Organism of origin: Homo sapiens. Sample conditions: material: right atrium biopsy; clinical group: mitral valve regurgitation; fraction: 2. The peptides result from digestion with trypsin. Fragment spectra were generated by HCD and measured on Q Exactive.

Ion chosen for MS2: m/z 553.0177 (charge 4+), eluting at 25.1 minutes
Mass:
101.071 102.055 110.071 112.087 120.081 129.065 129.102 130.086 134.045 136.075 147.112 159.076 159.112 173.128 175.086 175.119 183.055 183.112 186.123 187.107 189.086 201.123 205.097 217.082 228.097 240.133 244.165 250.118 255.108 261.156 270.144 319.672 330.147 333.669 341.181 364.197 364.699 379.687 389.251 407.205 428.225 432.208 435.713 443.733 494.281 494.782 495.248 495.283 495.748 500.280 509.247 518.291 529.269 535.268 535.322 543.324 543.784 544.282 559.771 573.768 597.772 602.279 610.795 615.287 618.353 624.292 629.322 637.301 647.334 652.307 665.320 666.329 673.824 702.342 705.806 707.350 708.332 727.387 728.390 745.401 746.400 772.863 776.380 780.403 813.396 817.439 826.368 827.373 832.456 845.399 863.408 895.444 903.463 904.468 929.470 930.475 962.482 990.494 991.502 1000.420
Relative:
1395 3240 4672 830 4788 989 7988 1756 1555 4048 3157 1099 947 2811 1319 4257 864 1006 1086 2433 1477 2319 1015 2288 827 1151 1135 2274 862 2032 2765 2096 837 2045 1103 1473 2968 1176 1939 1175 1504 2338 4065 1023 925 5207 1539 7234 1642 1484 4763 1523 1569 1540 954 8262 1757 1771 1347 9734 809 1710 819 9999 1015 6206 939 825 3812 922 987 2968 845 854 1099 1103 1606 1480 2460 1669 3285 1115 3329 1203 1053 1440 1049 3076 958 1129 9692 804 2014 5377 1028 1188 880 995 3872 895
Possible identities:
1. RAAETHFGFETVSEEEKGGK | 0.99
Calculated monoisotopic mass: 2208.0447 Da | Precursor mass error: -1.4 ppm | Explained intensity: 53% | Source protein: 2-methoxy-6-polyprenyl-1,4-benzoquinol methylase, mitochondrial (COQ5, Q5HYK3) | Species: Homo sapiens | Stretches of unproven order: R1-E4
Peak assignments:
| m/z | ion |
|---|---|
| 102.055 | imm E |
| 110.071 | imm H |
| 112.087 | imm R-NH3 |
| 120.081 | imm F |
| 129.102 | y1-H2O |
| 130.086 | y1-NH3 |
| 147.112 | y1 |
| 173.128 | int. TV-CO |
| 183.112 | int. TV-H2O |
| 186.123 | y2-H2O |
| 187.107 | y2-NH3 |
| 189.086 | int. SE-CO |
| 201.123 | int. TV |
| 205.097 | int. FG |
| 217.082 | int. SE |
| 261.156 | y3 |
| 333.669 | b6^2+ |
| 379.687 | y7-H2O^2+ |
| 389.251 | y4 |
| 407.205 | b7^2+ |
| 428.225 | b4 |
| 432.208 | y8^2+ |
| 435.713 | b8^2+ |
| 500.280 | y5-H2O |
| 509.247 | b9^2+ |
| 518.291 | y5 |
| 529.269 | b5 |
| 573.768 | b10^2+ |
| 615.287 | b11-H2O^2+ |
| 624.292 | b11^2+ |
| 629.322 | y6-H2O |
| 647.334 | y6 |
| 665.320 | b12-NH3^2+ |
| 666.329 | b6 |
| 673.824 | b12^2+ |
| 708.332 | b13-H2O^2+ |
| 772.863 | b14-H2O^2+ |
| 776.380 | y7 |
| 813.396 | b7 |
| 845.399 | y8-H2O |
| 863.408 | y8 |
| 962.482 | y9 |